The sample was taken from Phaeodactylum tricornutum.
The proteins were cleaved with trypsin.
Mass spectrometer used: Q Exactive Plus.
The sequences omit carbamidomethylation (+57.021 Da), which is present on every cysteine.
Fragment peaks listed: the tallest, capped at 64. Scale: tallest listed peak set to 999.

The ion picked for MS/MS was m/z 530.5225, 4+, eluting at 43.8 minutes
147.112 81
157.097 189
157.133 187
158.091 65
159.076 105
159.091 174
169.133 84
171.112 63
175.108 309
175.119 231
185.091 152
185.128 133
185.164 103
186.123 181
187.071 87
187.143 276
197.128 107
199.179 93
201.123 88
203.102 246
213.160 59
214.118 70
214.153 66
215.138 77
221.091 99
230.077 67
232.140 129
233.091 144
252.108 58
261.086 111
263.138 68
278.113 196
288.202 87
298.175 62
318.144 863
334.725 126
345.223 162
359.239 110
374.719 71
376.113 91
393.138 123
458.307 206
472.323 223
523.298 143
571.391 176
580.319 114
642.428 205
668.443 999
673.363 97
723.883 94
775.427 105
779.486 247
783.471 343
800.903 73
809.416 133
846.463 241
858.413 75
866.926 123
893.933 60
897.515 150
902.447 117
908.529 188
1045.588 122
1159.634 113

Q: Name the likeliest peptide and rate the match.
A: TTIADGNTWNHEHIALLGR, 98%

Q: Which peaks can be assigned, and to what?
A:
y1-NH3+ 158.091
immonium W 159.091
a2+ 175.108
y1+ 175.119
b2-H2O+ 185.091
b2+ 203.102
y2+ 232.140
b3-H2O+ 298.175
y3+ 345.223
y4+ 458.307
y9++ 523.298
y10++ 580.319
y6+ 642.428
y11++ 673.363
y12++ 723.883
y7+ 779.486
y14-NH3++ 800.903
y14++ 809.416
y15-NH3++ 858.413
y15++ 866.926
y16-NH3++ 893.933
y16++ 902.447
y8+ 908.529
y9+ 1045.588
y10+ 1159.634
Further peaks fit a co-eluting peptide: YNDPVLALR (2+, m/z 530.79): b2+ 278.113, y2+ 288.202, y3+ 359.239, b3+ 393.138, y4+ 472.323, y5+ 571.391, y6+ 668.443, y7+ 783.471, y8+ 897.515